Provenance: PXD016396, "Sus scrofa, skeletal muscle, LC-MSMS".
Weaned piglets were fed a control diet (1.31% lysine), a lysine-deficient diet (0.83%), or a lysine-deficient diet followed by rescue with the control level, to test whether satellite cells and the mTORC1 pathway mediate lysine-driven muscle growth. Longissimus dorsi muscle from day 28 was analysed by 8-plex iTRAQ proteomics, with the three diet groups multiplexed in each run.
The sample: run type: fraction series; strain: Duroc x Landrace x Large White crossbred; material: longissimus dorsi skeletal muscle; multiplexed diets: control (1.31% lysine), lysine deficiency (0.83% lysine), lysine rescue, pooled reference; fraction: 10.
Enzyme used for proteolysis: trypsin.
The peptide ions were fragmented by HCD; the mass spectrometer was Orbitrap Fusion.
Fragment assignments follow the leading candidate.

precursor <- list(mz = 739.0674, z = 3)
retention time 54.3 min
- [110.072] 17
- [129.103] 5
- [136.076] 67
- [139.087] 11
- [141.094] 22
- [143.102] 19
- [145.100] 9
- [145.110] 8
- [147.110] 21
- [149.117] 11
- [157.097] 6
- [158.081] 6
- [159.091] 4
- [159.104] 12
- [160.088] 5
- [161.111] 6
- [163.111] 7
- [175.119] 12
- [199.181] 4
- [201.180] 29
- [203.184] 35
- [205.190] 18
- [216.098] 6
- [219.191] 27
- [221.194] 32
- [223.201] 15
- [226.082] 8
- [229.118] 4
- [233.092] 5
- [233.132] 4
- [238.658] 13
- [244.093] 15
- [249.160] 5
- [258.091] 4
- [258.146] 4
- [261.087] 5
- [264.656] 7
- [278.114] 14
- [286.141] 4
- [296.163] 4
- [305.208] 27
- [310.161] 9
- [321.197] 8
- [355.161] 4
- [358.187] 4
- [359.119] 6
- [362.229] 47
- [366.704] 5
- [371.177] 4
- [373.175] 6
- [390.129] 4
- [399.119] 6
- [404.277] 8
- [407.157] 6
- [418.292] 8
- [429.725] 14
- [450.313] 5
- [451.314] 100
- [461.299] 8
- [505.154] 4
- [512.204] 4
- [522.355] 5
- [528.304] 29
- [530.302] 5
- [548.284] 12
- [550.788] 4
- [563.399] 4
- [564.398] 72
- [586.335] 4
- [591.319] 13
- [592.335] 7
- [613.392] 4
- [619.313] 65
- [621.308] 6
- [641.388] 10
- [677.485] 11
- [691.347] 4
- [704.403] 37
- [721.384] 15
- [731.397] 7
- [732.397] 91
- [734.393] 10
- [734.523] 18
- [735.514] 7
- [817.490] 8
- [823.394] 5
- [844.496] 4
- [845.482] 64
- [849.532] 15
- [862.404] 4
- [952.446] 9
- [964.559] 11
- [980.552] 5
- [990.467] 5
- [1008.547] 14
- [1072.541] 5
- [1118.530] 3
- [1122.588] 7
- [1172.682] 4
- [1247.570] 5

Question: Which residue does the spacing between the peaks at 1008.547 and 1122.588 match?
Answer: Gap: 114.041 | Match: asparagine (N) | Residue mass: 114.043

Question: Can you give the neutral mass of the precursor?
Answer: Neutral mass: 2214.180 Da; formula: (m/z − 1.00728) × 3.

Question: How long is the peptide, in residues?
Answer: Peptide length = 14 residues.

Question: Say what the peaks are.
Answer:
* 136.076 = immonium Y
* 216.098 = internal NE-CO
* 226.082 = internal NE-H2O
* 244.093 = internal NE
* 258.091 = internal PC(+57.02)
* 278.114 = internal YN
* 286.141 = internal N(+0.98)GI
* 359.119 = internal NED
* 362.229 = b1
* 407.157 = internal YNE
* 451.314 = y1
* 564.398 = y2
* 591.319 = a3
* 619.313 = b3
* 677.485 = y3
* 704.403 = a4
* 732.397 = b4
* 817.490 = a5
* 845.482 = b5
* 849.532 = y5
* 964.559 = y6
* 980.552 = a6
* 1008.547 = b6
* 1122.588 = b7

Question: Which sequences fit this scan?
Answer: (+304.21)-GPC(+57.02)IIYNEDN(+0.98)GIIK(+304.21) (98%)

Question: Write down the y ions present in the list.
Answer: y1, y2, y3, y5 and y6.

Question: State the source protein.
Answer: Large ribosomal subunit protein uL4 (RPL4, A0A0B8RT95), residues 206 to 219.

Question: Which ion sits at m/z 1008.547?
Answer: The m/z 1008.547 peak is b6, meaning the first 6 residues (GPCIIY), charge 1+.